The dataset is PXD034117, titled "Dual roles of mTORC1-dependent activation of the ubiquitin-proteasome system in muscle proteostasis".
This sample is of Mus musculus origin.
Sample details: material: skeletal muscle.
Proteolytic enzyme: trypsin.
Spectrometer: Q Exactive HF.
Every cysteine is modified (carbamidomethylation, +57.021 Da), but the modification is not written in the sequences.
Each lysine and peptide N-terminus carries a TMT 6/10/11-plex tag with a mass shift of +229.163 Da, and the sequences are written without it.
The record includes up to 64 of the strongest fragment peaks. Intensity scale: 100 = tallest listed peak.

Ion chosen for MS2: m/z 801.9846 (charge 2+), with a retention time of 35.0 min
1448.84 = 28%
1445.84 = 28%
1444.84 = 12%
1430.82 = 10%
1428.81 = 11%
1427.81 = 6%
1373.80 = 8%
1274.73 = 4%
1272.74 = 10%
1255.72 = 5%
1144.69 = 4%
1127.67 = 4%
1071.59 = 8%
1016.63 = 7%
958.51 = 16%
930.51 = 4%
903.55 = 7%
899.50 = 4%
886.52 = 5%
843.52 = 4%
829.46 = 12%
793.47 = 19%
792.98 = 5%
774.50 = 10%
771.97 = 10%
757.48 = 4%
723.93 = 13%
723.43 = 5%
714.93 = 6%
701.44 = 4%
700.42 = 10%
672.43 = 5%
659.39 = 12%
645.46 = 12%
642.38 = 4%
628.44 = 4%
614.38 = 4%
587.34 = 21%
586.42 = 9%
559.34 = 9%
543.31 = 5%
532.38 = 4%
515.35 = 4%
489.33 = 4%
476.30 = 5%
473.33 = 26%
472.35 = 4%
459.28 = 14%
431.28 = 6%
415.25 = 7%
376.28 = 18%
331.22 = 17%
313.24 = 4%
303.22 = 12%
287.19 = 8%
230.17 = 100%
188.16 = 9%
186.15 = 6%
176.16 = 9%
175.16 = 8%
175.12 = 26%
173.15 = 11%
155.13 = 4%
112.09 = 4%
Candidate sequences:
1. TQQIEELKR (prob. 50%)
2. TQQLEELKR (prob. 50%)
I/L variants: identical fragment masses.
Precursor neutral mass: 1601.955 Da
Explained peaks, assuming the first: 112.09 -> R-NH3 immonium; 175.12 -> y1; 230.17 -> tag ion; 303.22 -> a1; 331.22 -> b1; 431.28 -> a2; 459.28 -> b2; 515.35 -> y2-NH3; 532.38 -> y2; 559.34 -> a3; 587.34 -> b3; 628.44 -> y3-NH3; 645.46 -> y3; 672.43 -> a4; 700.42 -> b4; 714.93 -> b8^2; 757.48 -> y4-NH3; 774.50 -> y4; 792.98 -> precursor-H2O^2; 793.47 -> precursor-NH3^2; 829.46 -> b5; 886.52 -> y5-NH3; 903.55 -> y5; 930.51 -> a6; 958.51 -> b6; 1016.63 -> y6; 1071.59 -> b7; 1127.67 -> y7-NH3; 1144.69 -> y7; 1255.72 -> y8-NH3; 1272.74 -> y8